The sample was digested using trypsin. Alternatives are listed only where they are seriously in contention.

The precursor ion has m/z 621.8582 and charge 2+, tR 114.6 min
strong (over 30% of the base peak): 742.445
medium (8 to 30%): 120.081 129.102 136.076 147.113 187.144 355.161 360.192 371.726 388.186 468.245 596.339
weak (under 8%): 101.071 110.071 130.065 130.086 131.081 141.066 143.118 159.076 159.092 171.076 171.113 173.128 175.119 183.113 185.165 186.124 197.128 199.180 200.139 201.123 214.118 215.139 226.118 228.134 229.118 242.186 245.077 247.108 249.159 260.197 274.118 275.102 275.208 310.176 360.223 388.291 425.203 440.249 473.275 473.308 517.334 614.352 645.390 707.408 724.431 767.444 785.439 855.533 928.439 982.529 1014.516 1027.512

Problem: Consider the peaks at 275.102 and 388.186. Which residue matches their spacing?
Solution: Observed difference: 113.084. Matching residue: leucine or isoleucine (L/I). Residue mass: 113.084.

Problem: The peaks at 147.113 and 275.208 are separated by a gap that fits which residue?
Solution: The residue mass of lysine (K) is 128.095, which matches the gap of 128.095.

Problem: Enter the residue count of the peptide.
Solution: Number of residues: 10.

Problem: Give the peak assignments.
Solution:
  147.113 y1
  275.208 y2
  388.291 y3
  517.334 y4
  645.390 y5
  742.445 y6
  371.726 y6 2+
  855.533 y7
  275.102 b2
  388.186 b3
  129.102 y1-H2O
  130.086 y1-NH3
  724.431 y6-H2O
  247.108 a2
  360.192 a3
  226.118 int PQ
  242.186 int LK
  355.161 int PQE
  468.245 int IPQE
  596.339 int PQELK
  101.071 Imm-Q
  136.076 Imm-Y

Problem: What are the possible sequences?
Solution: [Gln->pyro-Glu]-QYLIPQELKK
Chance of being right: 99%